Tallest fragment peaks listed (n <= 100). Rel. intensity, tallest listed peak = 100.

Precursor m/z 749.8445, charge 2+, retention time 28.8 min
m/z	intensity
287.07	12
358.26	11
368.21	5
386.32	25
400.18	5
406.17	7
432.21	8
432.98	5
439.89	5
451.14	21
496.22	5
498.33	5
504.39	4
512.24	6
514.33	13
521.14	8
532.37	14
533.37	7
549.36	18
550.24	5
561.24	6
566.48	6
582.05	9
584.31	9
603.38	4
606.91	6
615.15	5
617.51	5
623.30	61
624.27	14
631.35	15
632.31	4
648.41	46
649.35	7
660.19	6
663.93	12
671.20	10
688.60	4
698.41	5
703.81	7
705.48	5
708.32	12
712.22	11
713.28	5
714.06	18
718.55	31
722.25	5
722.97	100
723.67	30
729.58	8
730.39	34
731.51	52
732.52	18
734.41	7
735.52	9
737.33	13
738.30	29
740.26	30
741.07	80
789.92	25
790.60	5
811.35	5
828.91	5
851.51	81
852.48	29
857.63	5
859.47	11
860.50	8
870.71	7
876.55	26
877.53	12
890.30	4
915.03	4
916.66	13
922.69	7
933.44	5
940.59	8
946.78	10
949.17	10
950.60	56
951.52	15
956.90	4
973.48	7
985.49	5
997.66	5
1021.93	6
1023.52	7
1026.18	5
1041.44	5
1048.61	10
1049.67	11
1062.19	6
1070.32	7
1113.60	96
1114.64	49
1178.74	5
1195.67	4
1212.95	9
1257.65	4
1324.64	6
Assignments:
ion	m/z
b3	287.07
a4	358.26
b4	386.32
b5-NH3	532.37
b5	549.36
b5 isotope	550.24
y4	566.48
y10^2	606.91
y5	623.30
y5 isotope	624.27
b6-NH3	631.35
b6-NH3 isotope	632.31
b6	648.41
b6 isotope	649.35
y11^2	663.93
y6-H2O	734.41
p-H2O^2	741.07
y7	851.51
y7 isotope	852.48
b8-NH3	859.47
b8-NH3 isotope	860.50
b8	876.55
b8 isotope	877.53
y8	950.60
y8 isotope	951.52
b10	1048.61
y9	1113.60
y9 isotope	1114.64
b12	1324.64
Likeliest peptide: DGNVYVVEGDFER, firm, 99%
Chemical formula: C65H95N17O24
Calculated mass: 1497.6736 Da
Precursor mass error: +0.6 ppm
Bonds covered: 9 of 12
Neutral mass: 1497.674 Da
Residues the ladder does not order: D1-G2, V7-E8, F11-E12

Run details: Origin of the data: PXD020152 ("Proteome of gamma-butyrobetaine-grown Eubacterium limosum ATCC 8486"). The sample comes from Eubacterium limosum. Cleavage enzyme: trypsin. The instrument was Orbitrap Fusion. The fragment scans are low resolution (about ±0.5 m/z).